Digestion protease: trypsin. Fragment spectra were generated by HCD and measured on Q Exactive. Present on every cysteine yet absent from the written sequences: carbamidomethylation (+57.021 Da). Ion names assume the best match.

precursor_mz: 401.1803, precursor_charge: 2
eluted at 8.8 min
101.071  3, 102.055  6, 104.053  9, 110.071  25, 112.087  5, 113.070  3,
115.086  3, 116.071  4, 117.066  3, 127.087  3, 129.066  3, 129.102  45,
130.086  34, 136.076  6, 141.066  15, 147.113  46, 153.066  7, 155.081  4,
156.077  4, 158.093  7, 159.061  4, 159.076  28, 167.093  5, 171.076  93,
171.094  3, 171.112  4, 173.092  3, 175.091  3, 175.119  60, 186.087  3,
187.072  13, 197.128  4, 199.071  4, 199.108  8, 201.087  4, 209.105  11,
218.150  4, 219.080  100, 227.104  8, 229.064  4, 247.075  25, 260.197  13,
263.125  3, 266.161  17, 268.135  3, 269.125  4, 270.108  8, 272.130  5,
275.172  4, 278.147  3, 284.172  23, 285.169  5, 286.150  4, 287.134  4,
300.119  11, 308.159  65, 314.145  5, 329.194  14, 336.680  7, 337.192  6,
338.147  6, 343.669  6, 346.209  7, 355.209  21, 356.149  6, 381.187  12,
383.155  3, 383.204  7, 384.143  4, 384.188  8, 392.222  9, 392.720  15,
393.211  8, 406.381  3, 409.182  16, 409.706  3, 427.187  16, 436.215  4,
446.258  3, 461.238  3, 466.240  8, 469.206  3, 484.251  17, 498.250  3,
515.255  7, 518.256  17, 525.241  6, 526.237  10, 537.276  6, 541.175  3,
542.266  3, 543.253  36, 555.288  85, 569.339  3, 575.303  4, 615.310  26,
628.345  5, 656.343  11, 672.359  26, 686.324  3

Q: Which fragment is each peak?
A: 219.080 (a2); 555.288 (y5); 147.113 (y1); 129.102 (y1-H2O); 130.086 (y1-NH3); 247.075 (b2); 110.071 (imm. H); 284.172 (y2); 355.209 (y3); 484.251 (y4); 266.161 (y2-H2O); 409.182 (int(AEAH)); 104.053 (imm. M); 466.240 (y4-H2O); 537.276 (y5-H2O); 102.055 (imm. E); 338.147 (int(EAH)); 343.669 (y6^2); 229.064 (b2-H2O); 278.147 (y5^2); 686.324 (y6)

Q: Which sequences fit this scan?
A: DMAEAHK
Match confidence: near certain
Other possibilities: -

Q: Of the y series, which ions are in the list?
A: y1, y2, y3, y4, y5 and y6.

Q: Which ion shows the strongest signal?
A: m/z 219.080 is identified as a2, representing the first 2 residues (DM), charge 1+, minus CO.

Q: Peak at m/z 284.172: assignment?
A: The identity of the m/z 284.172 peak is y2: the last 2 residues (HK), charge 1+.